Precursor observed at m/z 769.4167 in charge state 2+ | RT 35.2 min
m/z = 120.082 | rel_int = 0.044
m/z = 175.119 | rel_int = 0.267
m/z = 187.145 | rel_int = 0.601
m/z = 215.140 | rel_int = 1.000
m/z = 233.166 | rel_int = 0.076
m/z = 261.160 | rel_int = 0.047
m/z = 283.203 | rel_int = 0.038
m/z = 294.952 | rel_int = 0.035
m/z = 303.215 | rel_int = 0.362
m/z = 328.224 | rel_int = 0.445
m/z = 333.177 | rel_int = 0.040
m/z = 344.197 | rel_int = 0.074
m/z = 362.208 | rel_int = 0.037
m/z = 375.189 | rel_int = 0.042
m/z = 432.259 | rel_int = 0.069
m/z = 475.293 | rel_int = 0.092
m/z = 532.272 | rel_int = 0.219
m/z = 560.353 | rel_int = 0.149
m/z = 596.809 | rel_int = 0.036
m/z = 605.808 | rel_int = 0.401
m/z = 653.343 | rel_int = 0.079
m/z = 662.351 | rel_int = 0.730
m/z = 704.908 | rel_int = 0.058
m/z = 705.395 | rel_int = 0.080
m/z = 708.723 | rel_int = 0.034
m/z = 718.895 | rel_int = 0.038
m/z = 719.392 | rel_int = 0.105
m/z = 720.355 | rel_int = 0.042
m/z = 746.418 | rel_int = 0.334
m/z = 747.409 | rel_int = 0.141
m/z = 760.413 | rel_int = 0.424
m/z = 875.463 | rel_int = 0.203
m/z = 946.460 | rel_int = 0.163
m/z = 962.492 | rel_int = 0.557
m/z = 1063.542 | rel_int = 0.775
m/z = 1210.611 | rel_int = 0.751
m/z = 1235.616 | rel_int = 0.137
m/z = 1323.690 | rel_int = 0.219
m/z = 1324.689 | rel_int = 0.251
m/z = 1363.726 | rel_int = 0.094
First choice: TLLFTSEGEKEKR - firm
Modifications: none
Theoretical neutral mass: 1536.8148 Da
Error: +2.6 ppm
Share of listed intensity explained: 92%
Bonds covered: 11 of 12
Source protein: Carbonic anhydrase 5B, mitochondrial (CA5B, Q9Y2D0)
Organism: Homo sapiens
Observed mass: 1536.819 Da
Residues the ladder does not order: G8-E9
Identified fragments: b2 at 215.140 | y9 at 1063.542 | y10 at 1210.611 | y11++ at 662.351 | a2 at 187.145 | y8 at 962.492 | b3 at 328.224 | parent-H2O++ at 760.413 | y10++ at 605.808 | y2 at 303.215 | y6 at 746.418 | y1 at 175.119 | y11 13C at 1324.689 | y9++ at 532.272 | y11 at 1323.690 | y7 at 875.463 | y4 at 560.353 | b11 at 1235.616 | b12 at 1363.726 | b4 at 475.293 | y11-H2O++ at 653.343 | LF-CO internal at 233.166 | LFT-H2O internal at 344.197 | y3 at 432.259 | LF internal at 261.160 | imm F at 120.082 | y12++ at 718.895 | LFT internal at 362.208 | y10-H2O++ at 596.809

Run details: The sample was obtained from Homo sapiens. Proteins were cut into peptides with trypsin. Fragmented by HCD.